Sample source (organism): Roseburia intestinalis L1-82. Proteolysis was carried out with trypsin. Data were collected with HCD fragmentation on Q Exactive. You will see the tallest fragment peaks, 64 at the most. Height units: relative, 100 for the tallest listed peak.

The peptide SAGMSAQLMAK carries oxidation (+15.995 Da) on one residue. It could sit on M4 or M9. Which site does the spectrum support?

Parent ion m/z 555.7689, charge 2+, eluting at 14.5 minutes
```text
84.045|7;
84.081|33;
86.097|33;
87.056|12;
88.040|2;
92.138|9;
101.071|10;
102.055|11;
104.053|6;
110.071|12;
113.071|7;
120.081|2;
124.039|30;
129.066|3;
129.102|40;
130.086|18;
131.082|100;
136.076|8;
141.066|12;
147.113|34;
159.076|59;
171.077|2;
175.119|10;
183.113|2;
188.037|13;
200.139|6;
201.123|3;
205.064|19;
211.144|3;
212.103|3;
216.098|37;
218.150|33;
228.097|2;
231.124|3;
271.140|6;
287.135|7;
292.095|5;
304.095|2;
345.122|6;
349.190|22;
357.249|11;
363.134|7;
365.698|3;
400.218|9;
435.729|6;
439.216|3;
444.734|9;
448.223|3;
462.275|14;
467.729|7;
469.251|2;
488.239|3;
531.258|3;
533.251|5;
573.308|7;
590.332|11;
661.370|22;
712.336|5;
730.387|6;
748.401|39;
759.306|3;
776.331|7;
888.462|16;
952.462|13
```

y3+ at 349.190, y6+ at 661.370 and y7+ at 748.401 can be matched with the modification on M4, but not with it on M9. The modified site is M4, giving SAGM(ox)SAQLMAK.

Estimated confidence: 0.99
Peak labels: [(84.045, "imm(Q-NH3)"), (84.081, "imm(K-NH3)"), (86.097, "imm(L/I)"), (101.071, "imm(Q)"), (104.053, "imm(M)"), (129.066, "AG internal"), (129.102, "y1-H2O+"), (130.086, "y1-NH3+"), (131.082, "a2+"), (141.066, "b2-H2O+"), (147.113, "y1+"), (159.076, "b2+"), (200.139, "y2-H2O+"), (201.123, "y2-NH3+"), (205.064, "GM(ox) internal"), (216.098, "b3+"), (218.150, "y2+"), (287.135, "SAQ internal"), (292.095, "GM(ox)S internal"), (345.122, "b4-H2O+"), (349.190, "y3+"), (363.134, "b4+"), (365.698, "y7-H2O++"), (400.218, "SAQL internal"), (439.216, "y8-H2O++"), (448.223, "y8++"), (462.275, "y4+"), (467.729, "y9-H2O++"), (573.308, "y5-NH3+"), (590.332, "y5+"), (661.370, "y6+"), (730.387, "y7-H2O+"), (748.401, "y7+"), (888.462, "y9-CH4SO+"), (952.462, "y9+")]